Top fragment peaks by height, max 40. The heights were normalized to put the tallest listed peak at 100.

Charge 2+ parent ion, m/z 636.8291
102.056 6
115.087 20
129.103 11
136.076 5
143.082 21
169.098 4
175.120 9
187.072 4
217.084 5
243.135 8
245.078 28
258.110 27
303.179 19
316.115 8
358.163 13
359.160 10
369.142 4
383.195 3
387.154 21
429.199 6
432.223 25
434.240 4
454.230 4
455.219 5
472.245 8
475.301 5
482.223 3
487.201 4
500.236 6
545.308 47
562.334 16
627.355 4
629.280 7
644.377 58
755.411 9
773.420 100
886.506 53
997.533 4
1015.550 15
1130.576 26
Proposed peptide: AADELEVIEQR
Assignment confidence: 0.99
Could also be: n/a
Modified residues: none; Calculated monoisotopic mass: 1271.6357 Da; Intensity explained: 90%; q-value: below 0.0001; Order not fixed by the main ion series: none
Marked peaks: 102.056 (immonium E); 115.087 (a2); 143.082 (b2); 175.120 (y1); 187.072 (int AD); 217.084 (int DE-CO); 243.135 (int EL); 245.078 (int DE); 258.110 (b3); 303.179 (y2); 316.115 (int ADE); 358.163 (int DEL); 359.160 (a4); 369.142 (b4-H2O); 387.154 (b4); 429.199 (int ADEL); 432.223 (y3); 472.245 (a5); 482.223 (b5-H2O); 500.236 (b5); 545.308 (y4); 627.355 (y5-NH3); 629.280 (b6); 644.377 (y5); 755.411 (y6-H2O); 773.420 (y6); 886.506 (y7); 997.533 (y8-H2O); 1015.550 (y8); 1130.576 (y9)

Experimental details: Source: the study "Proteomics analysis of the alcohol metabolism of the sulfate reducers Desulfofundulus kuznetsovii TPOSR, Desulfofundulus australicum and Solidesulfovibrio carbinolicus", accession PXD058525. Conditions of this sample: material: cells; genotype: wild type; treatment: electron donor: ethanol; dose: 20 mM; medium: sulfate basal medium with cobalt and vitamin B12; time: mid-exponential phase. The protease here was trypsin. MS2 spectra: HCD, acquired on Orbitrap Exploris 480.